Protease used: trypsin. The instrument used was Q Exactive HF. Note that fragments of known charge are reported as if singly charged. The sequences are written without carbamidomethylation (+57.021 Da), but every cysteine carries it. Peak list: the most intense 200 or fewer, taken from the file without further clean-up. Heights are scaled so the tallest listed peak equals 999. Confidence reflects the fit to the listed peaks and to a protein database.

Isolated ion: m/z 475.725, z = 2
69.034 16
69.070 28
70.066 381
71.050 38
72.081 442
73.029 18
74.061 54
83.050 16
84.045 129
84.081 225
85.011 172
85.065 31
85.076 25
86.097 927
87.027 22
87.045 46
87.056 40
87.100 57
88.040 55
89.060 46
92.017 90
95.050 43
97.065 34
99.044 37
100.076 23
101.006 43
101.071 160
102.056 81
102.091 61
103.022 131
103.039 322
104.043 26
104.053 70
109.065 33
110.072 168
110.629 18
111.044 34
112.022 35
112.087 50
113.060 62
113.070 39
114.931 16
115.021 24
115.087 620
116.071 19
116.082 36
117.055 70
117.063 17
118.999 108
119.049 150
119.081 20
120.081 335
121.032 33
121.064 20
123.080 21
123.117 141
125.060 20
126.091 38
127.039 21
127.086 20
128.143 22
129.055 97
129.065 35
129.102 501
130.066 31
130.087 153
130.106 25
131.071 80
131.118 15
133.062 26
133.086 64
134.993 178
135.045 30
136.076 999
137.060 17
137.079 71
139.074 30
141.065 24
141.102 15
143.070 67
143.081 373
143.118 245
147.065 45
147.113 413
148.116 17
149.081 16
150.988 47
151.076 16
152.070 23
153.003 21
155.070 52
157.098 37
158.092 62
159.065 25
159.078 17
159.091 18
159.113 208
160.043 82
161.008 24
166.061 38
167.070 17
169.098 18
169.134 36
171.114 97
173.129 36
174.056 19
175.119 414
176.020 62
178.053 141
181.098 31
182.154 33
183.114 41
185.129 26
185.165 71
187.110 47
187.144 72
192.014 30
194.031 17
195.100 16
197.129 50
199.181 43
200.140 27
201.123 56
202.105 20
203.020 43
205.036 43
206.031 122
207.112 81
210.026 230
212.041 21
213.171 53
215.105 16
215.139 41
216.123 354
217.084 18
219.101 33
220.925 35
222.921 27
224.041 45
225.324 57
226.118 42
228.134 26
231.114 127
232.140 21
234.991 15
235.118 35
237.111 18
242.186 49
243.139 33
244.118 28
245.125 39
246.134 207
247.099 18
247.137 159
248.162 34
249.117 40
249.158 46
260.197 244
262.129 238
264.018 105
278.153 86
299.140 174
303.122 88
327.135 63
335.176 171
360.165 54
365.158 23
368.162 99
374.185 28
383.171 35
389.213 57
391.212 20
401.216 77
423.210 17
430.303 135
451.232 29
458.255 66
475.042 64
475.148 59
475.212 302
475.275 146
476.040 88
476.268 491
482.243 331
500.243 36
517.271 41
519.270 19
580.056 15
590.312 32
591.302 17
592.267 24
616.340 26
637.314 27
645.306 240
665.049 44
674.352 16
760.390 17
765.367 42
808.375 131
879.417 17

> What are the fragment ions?
| m/z | ion |
|---|---|
| 147.113 | y1 |
| 278.153 | y2 |
| 335.176 | y3 |
| 482.243 | y4 |
| 645.306 | y5 |
| 808.375 | y6 |
| 143.081 | b2 |
| 129.102 | y1-18 |
| 130.087 | y1-17 |
| 115.087 | a2 |
| 368.162 | int. YFG |
| 84.081 | Imm-K-17 |
| 104.053 | Imm-M |
| 120.081 | Imm-F |
| 136.076 | Imm-Y |
| 130.106 | y1-18 13C |
| 137.079 | Imm-Y 13C |
| 148.116 | y1 13C |

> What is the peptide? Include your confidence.
AAYYFGMK
Conf.: 99%

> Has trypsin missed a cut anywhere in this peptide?
There are none.

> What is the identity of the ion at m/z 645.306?
The ion at m/z 645.306 is y5, corresponding to the last 5 residues (YFGMK), charge 1+.